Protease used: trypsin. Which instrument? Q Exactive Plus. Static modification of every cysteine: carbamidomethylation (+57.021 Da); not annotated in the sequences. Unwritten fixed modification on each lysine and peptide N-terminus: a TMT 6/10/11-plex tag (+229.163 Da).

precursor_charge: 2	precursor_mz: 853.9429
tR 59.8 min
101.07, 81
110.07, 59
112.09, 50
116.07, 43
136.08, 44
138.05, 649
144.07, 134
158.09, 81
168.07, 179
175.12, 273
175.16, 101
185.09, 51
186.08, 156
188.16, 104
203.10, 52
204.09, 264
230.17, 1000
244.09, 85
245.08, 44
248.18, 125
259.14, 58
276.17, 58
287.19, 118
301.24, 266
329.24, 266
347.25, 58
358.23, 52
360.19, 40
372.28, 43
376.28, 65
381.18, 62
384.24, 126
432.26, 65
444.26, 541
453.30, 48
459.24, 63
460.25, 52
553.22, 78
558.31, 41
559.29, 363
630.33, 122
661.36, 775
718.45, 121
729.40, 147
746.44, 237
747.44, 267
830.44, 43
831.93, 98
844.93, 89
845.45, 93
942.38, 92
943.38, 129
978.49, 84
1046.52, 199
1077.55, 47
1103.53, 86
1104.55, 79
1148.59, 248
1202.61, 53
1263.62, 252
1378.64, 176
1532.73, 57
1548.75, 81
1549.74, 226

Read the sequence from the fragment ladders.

Precursor m/z 853.9429, charge 2+, neutral mass 1705.871 Da.

Here is the y series, read from the C-terminus and starting from water plus a proton (19.018):
y1 175.12: +156.10 = R
y2 276.17: +101.05 = T
y ion 661.36: +385.19 = an unassigned stretch
y ion 978.49: +317.13 = maybe M + W; order not shown
y ion 1077.55: +99.06 = V
y ion 1148.59: +71.04 = A
y ion 1263.62: +115.03 = D
y ion 1378.64: +115.02 = perhaps D
The whole peptide (MH+) lies 328.24 above the last y ion, matching V with the terminal +229.16

b series (read from the N-terminus; start 1.007, a proton):
b1 329.24: +328.23 = V with the terminal +229.16
b2 444.26: +115.02 = perhaps D
b3 559.29: +115.03 = D
b4 630.33: +71.04 = A
b5 729.40: +99.07 = V
b6 830.44: +101.04 = T
b8 1046.52: +216.08 = maybe D + T, or E + S; order not shown
b9 1103.53: +57.01 = G
b10 1202.61: +99.08 = V

Joining the ladders at b 1202.61 and y 276.17: 229.11 = maybe Q + T; order not shown

What the steps support is V<gap 115.02>DAVT<gap 216.08>GV<gap 229.11>TR; they leave the rest open.

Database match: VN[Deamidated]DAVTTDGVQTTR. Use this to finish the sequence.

The gap of 115.02 is N[Deamidated], calculated 115.027.
The gap of 216.08 is TD, calculated 216.075.
The gap of 229.11 is QT, calculated 229.106.
Whole peptide: calculated 1705.869 Da, measured 1705.871.

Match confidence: very high
Labelled peaks:
101.07: Imm-Q
112.09: Imm-R-NH3
158.09: y1-NH3
175.12: y1
185.09: internal TT-H2O
203.10: internal TT
230.17: intact tag
259.14: y2-NH3
276.17: y2
301.24: a1
329.24: b1
360.19: y3-NH3
444.26: b2
559.29: b3
630.33: b4
661.36: y6
729.40: b5
830.44: b6
844.93: precursor-H2O^2
978.49: y9
1046.52: b8
1077.55: y10
1103.53: b9
1148.59: y11
1202.61: b10
1263.62: y12
1378.64: y13